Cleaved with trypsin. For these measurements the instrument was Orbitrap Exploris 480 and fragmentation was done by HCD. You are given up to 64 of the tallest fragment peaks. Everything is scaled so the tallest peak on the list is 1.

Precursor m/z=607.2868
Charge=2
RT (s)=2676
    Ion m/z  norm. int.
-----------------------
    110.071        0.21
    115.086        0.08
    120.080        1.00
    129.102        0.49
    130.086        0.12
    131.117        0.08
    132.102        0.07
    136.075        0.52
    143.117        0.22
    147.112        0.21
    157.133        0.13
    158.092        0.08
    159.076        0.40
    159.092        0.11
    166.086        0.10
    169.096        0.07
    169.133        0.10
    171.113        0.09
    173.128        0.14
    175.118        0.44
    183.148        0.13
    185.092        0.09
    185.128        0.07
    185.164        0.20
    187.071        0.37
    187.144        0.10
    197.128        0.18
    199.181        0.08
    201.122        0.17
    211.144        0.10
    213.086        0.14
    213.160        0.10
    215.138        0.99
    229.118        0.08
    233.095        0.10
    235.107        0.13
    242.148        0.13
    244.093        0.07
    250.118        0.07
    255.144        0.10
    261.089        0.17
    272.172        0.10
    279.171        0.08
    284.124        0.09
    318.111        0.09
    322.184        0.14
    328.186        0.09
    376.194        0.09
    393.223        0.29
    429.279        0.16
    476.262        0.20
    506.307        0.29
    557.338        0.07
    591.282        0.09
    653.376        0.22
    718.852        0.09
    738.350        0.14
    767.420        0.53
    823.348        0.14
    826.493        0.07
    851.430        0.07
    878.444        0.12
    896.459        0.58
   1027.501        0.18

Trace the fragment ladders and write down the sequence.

Since the precursor at m/z 607.2868 has charge 2+, its neutral mass is 1212.559 Da.

The y-ion series, read from the C-terminus, with a start of 19.018 (water plus a proton):
y1 175.118: +156.100 = R
y2 322.184: +147.066 = F
y3 393.223: +71.039 = A
y4 506.307: +113.084 = L/I
y5 653.376: +147.069 = F
y6 767.420: +114.044 = N
y7 896.459: +129.039 = E
y8 1027.501: +131.042 = M
What is left from the last y ion to MH+: 186.07 = a gap that fits W, or A + D, or E + G (order open)

b ions: N-terminus first, starting mass one proton (1.007):
b(n) 187.071: +186.064 = a gap that fits W, or A + D, or E + G (order open)
b(n) 318.111: +131.040 = M

That gives [gap 186.064]MENFLAFR; these steps do not settle the rest. Any L could be I.

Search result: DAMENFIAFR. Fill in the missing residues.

186.064: DA, 186.064 by calculation
Its calculated mass is 1212.560 Da, and the precursor gives 1212.559.

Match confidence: 99%
Peak annotations:
Imm-F: 120.08
y1-NH3: 158.09
a2: 159.08
y1: 175.12
b2: 187.07
b3: 318.11
y2: 322.18
y3-NH3: 376.19
y3: 393.22
y4: 506.31
y5: 653.38
y6: 767.42
y7-H2O: 878.44
y7: 896.46
y8: 1027.50